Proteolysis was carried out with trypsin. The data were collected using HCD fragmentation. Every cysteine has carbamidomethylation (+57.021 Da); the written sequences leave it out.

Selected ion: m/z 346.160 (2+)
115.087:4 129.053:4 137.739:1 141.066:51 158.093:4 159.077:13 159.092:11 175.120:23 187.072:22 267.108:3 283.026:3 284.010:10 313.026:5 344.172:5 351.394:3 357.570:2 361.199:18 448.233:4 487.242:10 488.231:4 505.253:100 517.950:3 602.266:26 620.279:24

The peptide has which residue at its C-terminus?
Arginine (R)

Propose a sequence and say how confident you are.
ADGSWR, 90%

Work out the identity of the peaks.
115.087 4 ?
129.053 4 ?
137.739 1 ?
141.066 51 ?
158.093 4 y(1)-NH3
159.077 13 a(2)
159.092 11 imm. W
175.120 23 y(1)
187.072 22 b(2)
267.108 3 ?
283.026 3 ?
284.010 10 ?
313.026 5 ?
344.172 5 y(2)-NH3
351.394 3 ?
357.570 2 ?
361.199 18 y(2)
448.233 4 y(3)
487.242 10 y(4)-H2O
488.231 4 y(4)-NH3
505.253 100 y(4)
517.950 3 ?
602.266 26 y(5)-H2O
620.279 24 y(5)